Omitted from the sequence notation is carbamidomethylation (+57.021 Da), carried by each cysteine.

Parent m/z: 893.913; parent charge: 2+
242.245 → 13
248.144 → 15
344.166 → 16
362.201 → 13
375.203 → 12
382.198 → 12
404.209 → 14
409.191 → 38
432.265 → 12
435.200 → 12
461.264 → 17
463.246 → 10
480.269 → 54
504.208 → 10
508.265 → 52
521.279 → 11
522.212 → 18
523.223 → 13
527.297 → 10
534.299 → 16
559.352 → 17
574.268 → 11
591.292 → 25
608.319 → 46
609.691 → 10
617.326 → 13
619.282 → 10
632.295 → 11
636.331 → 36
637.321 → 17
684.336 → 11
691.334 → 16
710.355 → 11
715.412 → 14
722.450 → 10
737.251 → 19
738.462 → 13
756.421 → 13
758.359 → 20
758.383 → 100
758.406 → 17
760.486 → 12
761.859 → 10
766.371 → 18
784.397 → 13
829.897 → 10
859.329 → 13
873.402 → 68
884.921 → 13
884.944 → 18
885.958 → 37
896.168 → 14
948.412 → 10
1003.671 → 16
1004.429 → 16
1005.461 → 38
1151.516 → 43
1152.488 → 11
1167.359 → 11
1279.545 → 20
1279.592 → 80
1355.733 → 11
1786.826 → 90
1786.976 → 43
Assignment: GFGFVQFMDPADAADAK
ID confidence: good, 90%
PTMs: none | Theoretical neutral mass: 1785.8032 Da | Share of listed intensity explained: 22% | Backbone bonds with an ion: 7 of 16 | Measured neutral mass: 1785.811 Da
Fragment assignments: [(404.209, "y4"), (758.359, "y8"), (873.402, "y9"), (1004.429, "y10"), (1151.516, "y11"), (1279.545, "y12"), (409.191, "b4"), (508.265, "b5"), (619.282, "b6-NH3"), (884.921, "prec-H2O++"), (375.203, "internal FVQ")]

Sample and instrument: Species of origin: Arabidopsis thaliana. Conditions of this sample: material: seedlings; time: 10 days; extract: anti-GFP immunoprecipitation. Proteins were cut into peptides with trypsin. For these measurements the instrument was timsTOF Pro and fragmentation was done by CID.